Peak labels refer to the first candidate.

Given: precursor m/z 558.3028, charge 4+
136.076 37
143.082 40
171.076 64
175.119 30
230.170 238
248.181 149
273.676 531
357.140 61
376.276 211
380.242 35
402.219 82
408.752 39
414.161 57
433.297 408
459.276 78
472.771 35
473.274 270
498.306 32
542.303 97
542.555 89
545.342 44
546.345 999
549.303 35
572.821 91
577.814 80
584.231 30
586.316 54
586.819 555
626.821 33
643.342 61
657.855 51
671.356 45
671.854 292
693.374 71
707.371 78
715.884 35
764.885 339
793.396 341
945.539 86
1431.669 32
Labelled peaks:
| m/z | ion |
|---|---|
| 376.276 | y1 |
| 433.297 | y2 |
| 546.345 | y3 |
| 273.676 | y3²⁺ |
| 402.219 | b2 |
| 380.242 | b3²⁺ |
| 408.752 | b4²⁺ |
| 945.539 | b5 |
| 473.274 | b5²⁺ |
| 586.819 | b8²⁺ |
| 643.342 | b9²⁺ |
| 671.854 | b10²⁺ |
| 707.371 | b11²⁺ |
| 764.885 | b12²⁺ |
| 793.396 | b13²⁺ |
| 549.303 | b7-H2O²⁺ |
| 577.814 | b8-H2O²⁺ |
| 143.082 | internal P[Oxidation]G-CO |
| 171.076 | internal P[Oxidation]G |
| 357.140 | internal GEP[Oxidation]G |
| 414.161 | internal P[Oxidation]GADG |
| 230.170 | cleaved tag |
Plausible peptides: {"[TMT6plex]-GDK[TMT6plex]GEP[Oxidation]GGP[Oxidation]GADGVP[Oxidation]GK[TMT6plex]": 0.25}
Observed mass: 2229.182 Da

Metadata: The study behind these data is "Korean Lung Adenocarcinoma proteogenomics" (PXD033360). Species: Homo sapiens. Recorded for this sample: material: lung tissue; clinical group: never-smoker lung adenocarcinoma without EGFR or ALK alteration; extract: tryptic peptides, high-pH reversed-phase fraction, global proteome; fraction: 8. Enzyme used for proteolysis: trypsin. The instrument in this experiment was Q Exactive; ions were fragmented by HCD.